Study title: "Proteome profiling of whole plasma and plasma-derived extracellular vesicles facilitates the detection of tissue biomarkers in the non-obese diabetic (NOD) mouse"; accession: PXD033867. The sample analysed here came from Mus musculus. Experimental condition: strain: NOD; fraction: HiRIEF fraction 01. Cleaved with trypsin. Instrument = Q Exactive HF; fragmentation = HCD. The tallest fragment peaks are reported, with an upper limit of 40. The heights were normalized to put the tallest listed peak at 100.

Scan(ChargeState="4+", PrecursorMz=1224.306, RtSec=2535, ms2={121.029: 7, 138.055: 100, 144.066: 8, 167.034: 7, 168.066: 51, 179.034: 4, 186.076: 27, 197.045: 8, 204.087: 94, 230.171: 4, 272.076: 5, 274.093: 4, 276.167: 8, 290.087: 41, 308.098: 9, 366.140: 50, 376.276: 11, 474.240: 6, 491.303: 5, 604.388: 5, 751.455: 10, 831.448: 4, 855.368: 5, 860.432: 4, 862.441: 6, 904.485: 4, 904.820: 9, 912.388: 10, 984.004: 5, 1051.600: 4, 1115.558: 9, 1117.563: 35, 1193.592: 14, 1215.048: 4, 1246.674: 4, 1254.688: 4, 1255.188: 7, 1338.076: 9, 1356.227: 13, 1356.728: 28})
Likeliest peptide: (tmt)-ELHHLQEQNVSNVFLDK(tmt) with an N-glycan of about 2385 Da, composition not settled, taking the precursor as the M+1 isotope peak, highly likely
Neutral mass: 4893.195 Da
What each peak is: 138.055 -> HexNAc fragment, 204.087 -> HexNAc, 168.066 -> HexNAc-2H2O, 366.140 -> HexHexNAc, 1356.728 -> Y1++ M+1, 186.076 -> HexNAc-H2O, 1356.227 -> Y1++, 376.276 -> y1, 751.455 -> y4, 904.820 -> Y1+++ M+1, 144.066 -> HexNAc fragment, 1255.188 -> Y0++ M+1, 491.303 -> y2, 604.388 -> y3, 904.485 -> Y1+++, 1051.600 -> y7, 230.171 -> cleaved tag, 1254.688 -> Y0++